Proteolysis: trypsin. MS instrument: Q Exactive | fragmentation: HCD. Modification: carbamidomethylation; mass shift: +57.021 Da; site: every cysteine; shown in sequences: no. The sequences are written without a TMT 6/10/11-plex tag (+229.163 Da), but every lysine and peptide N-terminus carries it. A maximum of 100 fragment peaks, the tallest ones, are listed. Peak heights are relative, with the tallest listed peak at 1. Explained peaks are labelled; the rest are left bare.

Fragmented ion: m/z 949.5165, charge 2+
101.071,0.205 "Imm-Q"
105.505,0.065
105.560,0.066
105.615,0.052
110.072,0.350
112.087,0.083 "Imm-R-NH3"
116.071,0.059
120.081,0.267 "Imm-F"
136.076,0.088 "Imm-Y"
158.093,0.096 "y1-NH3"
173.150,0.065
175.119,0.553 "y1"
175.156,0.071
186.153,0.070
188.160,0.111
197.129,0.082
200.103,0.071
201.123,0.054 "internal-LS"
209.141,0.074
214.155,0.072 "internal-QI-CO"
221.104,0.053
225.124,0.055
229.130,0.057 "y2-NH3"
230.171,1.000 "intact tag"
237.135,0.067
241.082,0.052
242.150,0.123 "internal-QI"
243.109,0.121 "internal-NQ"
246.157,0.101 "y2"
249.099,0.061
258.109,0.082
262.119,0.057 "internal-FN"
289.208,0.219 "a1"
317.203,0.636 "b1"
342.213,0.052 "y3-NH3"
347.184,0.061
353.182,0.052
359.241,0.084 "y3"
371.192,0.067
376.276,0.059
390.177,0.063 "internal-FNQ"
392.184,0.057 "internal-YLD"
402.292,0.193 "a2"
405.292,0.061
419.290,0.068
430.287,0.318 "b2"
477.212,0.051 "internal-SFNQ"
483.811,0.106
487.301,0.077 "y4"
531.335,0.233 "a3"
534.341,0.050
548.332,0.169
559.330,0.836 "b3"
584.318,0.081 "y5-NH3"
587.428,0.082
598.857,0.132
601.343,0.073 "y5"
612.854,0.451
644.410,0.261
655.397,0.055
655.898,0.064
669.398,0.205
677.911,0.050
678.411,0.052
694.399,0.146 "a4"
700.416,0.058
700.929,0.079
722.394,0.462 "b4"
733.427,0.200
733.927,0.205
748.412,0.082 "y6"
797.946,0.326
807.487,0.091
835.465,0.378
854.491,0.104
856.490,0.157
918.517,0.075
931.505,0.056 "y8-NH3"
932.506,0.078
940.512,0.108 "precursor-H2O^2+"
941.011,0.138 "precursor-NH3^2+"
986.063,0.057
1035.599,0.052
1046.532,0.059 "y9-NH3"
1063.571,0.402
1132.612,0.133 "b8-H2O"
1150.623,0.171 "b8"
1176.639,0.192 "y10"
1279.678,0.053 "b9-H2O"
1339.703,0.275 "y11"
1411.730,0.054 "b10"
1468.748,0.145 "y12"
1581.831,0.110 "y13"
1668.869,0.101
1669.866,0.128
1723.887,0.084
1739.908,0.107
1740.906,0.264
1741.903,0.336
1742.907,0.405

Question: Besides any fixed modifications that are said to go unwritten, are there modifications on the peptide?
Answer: No, none to report.

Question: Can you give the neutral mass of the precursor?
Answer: 1897.018 Da, i.e. (m/z − 1.00728) × 2.

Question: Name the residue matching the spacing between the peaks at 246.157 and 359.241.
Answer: Gap: 113.084 | Match: leucine or isoleucine (L/I) | Residue mass: 113.084

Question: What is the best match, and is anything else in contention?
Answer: SLEYLDLSFNQIAR
Estimated confidence: high, 99%

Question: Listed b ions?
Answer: b1, b2, b3, b4, b8 and b10.

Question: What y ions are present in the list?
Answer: y1, y2, y3, y4, y5, y6, y10, y11, y12 and y13.

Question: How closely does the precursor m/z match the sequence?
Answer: The calculated value is m/z 949.5147, and the resulting error is +1.9 ppm.